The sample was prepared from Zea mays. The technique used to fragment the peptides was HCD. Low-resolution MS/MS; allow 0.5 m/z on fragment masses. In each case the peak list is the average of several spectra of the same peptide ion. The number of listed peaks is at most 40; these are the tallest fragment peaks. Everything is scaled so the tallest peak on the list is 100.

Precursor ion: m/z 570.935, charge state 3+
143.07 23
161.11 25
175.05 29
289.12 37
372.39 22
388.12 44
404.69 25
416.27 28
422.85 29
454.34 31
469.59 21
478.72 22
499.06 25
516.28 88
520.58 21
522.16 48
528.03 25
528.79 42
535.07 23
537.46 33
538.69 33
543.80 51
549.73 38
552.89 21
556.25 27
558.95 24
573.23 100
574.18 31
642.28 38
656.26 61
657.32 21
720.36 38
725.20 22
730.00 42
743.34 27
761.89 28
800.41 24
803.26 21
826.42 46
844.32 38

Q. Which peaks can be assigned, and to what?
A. 175.05 is y1, 289.12 is y2, 388.12 is y3, 516.28 is y4, 573.23 is y5, 720.36 is y6, 535.07 is y9 2+, 761.89 is y13 2+, 416.27 is b4, 642.28 is b6, 743.34 is b7, 372.39 is b7 2+, 844.32 is b8, 422.85 is b8 2+, 556.25 is y5-NH3, 161.11 is a2, 574.18 is y5 iso1

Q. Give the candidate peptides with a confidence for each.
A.
1. STARPETTM[Oxidation]M[Oxidation]GQVNR, near certain